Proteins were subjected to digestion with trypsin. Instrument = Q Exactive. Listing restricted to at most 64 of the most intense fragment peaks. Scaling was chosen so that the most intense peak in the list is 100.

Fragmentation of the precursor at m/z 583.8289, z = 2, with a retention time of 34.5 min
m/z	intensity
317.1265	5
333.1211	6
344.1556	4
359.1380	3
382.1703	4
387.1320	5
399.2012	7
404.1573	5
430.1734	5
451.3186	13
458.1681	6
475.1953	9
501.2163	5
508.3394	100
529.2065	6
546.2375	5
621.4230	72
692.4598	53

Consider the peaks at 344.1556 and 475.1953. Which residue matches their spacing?
The spacing comes out at 131.0397. That corresponds to methionine (M), residue mass 131.0405.

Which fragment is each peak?
451.3186 [y1 +K[TMTpro]], 508.3394 [y2 +G], 621.4230 [y3 +L], 692.4598 [y4 +A], 344.1556 [b4], 475.1953 [b5 +M], 546.2375 [b6 +A], 458.1681 [b5-NH3], 529.2065 [b6-NH3], 317.1265 [int NMA], 333.1211 [int SNM], 404.1573 [int ASNM]

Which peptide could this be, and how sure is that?
AASNMALGK[TMTpro]
Chance of being right: 0.99

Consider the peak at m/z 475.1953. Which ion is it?
m/z 475.1953 is b5: the first 5 residues (AASNM), charge 1+.

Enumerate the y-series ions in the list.
y1, y2, y3 and y4.